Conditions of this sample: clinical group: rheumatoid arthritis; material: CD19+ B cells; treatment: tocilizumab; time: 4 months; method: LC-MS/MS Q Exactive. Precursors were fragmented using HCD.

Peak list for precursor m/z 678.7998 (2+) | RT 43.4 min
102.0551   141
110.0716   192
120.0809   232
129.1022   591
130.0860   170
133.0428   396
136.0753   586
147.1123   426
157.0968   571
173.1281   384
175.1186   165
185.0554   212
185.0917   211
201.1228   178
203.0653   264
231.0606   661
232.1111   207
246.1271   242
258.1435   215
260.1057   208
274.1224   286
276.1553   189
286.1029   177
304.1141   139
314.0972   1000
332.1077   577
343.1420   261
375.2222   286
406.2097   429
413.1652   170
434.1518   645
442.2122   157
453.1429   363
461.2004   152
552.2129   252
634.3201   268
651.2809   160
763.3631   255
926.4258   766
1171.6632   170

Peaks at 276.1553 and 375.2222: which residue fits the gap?
The spacing of 99.0669 matches valine (V), whose residue mass is 99.0684.

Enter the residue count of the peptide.
The peptide has 11 residues.

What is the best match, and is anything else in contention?
DDTVYEC(cam)VVEK
Probability correct: 0.99

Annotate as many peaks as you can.
b3-18 314.0972
y7 926.4258
b2 231.0606
y1-18 129.1022
Imm-Y 136.0753
b3 332.1077
y1 147.1123
Imm-C(cam) 133.0428
int(TV-28) 173.1281
int(YEC(cam)) 453.1429
y3 375.2222
y5 634.3201
a2 203.0653
y6 763.3631
int(VYEC(cam)) 552.2129
y2-18 258.1435
int(C(cam)V) 260.1057
int(C(cam)V-28) 232.1111
y2 276.1553
int(TV) 201.1228
b4-18 413.1652
y1-17 130.0860
Imm-E 102.0551
a3 304.1141